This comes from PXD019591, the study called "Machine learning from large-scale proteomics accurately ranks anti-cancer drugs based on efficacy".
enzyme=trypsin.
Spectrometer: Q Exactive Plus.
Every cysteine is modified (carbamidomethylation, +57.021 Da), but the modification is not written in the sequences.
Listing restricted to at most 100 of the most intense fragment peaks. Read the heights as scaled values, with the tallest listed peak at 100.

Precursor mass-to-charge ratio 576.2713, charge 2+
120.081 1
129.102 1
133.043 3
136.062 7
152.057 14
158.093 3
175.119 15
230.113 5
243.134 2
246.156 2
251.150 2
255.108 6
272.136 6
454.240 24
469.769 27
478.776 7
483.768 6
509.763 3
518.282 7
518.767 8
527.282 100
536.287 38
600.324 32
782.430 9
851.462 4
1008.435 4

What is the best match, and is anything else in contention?
DRLS[+79.9663]PWAAR
Probability: 0.99

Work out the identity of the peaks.
158.09 y1-NH3+
175.12 y1+
246.16 y2+
255.11 b2-NH3+
272.14 b2+
454.24 b4-H3PO4+
469.77 y8-H3PO4++
527.28 parent-H3PO4++
600.32 y5+
782.43 y7-H3PO4+

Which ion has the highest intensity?
Peak at m/z 527.282, assigned parent-H3PO4++: the whole peptide after loss of phosphoric acid.

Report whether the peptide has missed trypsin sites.
1, C-terminal to R2.

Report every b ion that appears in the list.
b2.

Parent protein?
Centrosomal protein of 128 kDa (CEP128, Q6ZU80), residues 15 to 23.